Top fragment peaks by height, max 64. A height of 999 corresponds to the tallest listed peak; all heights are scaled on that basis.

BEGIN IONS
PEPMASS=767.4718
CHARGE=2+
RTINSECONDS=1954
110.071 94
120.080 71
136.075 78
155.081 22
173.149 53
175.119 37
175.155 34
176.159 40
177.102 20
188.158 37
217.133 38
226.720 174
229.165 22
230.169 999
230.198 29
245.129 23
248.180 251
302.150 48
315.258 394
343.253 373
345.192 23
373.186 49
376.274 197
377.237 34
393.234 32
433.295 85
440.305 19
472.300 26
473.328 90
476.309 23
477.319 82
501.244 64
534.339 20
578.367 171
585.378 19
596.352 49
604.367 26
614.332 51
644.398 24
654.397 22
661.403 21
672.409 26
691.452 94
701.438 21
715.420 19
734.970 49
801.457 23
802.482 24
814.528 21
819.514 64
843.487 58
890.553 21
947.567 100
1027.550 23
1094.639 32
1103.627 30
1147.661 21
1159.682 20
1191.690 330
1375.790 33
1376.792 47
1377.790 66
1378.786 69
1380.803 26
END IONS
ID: (+229.16)-IPFGAQITTK(+229.16) [0.99]
Mods: a TMT 6/10/11-plex tag on the N-terminus and a TMT 6/10/11-plex tag on K10
Molecular formula: C66[13C]8H122N14[15N]2O18
Calculated mass: 1532.9332 Da
Intensity explained: 66%
Backbone bonds with an ion: 9 of 9
Measured neutral mass: 1532.929 Da
Residues whose order the peaks leave open: none
What each peak is:
230.169 → whole tag
315.258 → a1
343.253 → b1
1191.690 → y9
376.274 → y1
578.367 → y3
947.567 → y7
691.452 → y4
477.319 → y2
120.080 → F immonium
501.244 → PFGAQ internal
819.514 → y5
843.487 → b6
614.332 → PFGAQI internal
373.186 → PFGA internal
596.352 → y9++
302.150 → PFG internal
217.133 → PF-CO internal
1094.639 → y8
802.482 → y5-NH3
644.398 → b4
245.129 → PF internal
890.553 → y6
715.420 → b5
440.305 → b2

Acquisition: The sample analysed here came from Arabidopsis thaliana. Conditions of this sample: material: whole seedlings. Cleaved with trypsin. Measured on Q Exactive (HCD).